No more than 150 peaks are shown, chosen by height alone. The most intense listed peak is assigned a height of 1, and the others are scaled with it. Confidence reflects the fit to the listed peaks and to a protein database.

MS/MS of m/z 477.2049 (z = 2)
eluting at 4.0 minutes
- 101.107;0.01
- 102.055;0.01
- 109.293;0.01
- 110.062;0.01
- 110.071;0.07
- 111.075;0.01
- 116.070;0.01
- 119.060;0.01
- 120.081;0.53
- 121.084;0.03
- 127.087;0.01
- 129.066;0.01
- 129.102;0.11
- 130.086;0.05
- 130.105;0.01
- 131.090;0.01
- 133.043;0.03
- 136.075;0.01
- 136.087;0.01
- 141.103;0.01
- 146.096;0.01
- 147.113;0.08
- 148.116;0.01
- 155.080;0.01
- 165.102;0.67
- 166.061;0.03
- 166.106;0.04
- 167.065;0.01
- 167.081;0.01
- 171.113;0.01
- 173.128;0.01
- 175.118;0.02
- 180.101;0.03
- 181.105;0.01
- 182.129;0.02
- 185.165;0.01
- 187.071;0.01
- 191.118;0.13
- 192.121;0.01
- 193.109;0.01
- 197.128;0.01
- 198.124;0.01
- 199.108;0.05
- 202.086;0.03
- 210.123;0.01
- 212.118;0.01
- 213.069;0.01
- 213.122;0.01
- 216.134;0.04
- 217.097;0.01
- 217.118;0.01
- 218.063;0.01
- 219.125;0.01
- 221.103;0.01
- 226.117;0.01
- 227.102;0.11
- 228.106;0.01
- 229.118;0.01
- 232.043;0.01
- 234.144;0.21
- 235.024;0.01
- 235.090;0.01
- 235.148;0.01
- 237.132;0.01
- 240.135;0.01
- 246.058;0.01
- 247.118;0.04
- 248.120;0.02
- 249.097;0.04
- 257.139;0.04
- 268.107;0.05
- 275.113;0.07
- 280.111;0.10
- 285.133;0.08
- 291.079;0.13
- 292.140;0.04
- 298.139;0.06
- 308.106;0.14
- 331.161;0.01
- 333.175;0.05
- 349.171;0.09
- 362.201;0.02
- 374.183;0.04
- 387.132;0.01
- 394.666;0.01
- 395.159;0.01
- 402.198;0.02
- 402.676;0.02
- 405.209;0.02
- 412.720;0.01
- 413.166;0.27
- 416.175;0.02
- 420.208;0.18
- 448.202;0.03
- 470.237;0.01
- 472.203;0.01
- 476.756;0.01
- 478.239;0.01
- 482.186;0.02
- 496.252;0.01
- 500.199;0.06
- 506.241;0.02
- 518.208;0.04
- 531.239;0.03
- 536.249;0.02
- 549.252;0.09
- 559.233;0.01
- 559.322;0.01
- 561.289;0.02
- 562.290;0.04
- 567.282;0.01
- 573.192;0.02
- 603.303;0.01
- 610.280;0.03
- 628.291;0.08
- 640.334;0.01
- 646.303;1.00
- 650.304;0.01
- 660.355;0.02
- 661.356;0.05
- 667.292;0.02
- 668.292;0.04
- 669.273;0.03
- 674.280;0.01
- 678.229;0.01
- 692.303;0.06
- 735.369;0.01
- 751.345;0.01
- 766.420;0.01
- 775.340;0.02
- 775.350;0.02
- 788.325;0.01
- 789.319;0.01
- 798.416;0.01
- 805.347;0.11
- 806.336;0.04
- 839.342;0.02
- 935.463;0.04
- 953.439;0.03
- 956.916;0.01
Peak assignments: {"646.30": "y6", "120.08": "imm F", "413.17": "internal PEAD", "234.14": "y2", "420.21": "y4", "308.11": "b2", "227.10": "internal PE", "129.10": "y1-H2O", "280.11": "a2", "549.25": "y5", "349.17": "y3", "147.11": "y1", "628.29": "y6-H2O", "500.20": "internal PEADS", "298.14": "internal PEA", "130.09": "y1-NH3", "199.11": "internal PE-CO", "806.34": "y7", "216.13": "y2-H2O", "531.24": "y5-H2O", "133.04": "imm C(cam)", "121.08": "imm F 13C", "402.20": "y4-H2O", "395.16": "y7-NH3 2+", "394.67": "y7-H2O 2+", "387.13": "internal C[Carbamidomethyl]PE", "235.15": "y2 13C", "331.16": "y3-H2O", "102.06": "imm E", "148.12": "y1 13C", "130.11": "y1-H2O 13C", "187.07": "internal AD", "131.09": "y1-NH3 13C", "228.11": "internal PE 13C", "788.33": "y7-H2O", "217.12": "y2-NH3", "101.11": "imm K"}
Candidates, best first:
* FC[Carbamidomethyl]PEADSK 99%
Mods: carbamidomethylation on C2
Intensity explained: 56%
Cleavages seen: 7 of 7
Residues whose order the peaks leave open: none

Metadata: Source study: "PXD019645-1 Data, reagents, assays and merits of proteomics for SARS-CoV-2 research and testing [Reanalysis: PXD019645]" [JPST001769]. Peptides were produced with trypsin as the protease. The instrument in this experiment was Orbitrap Fusion Lumos.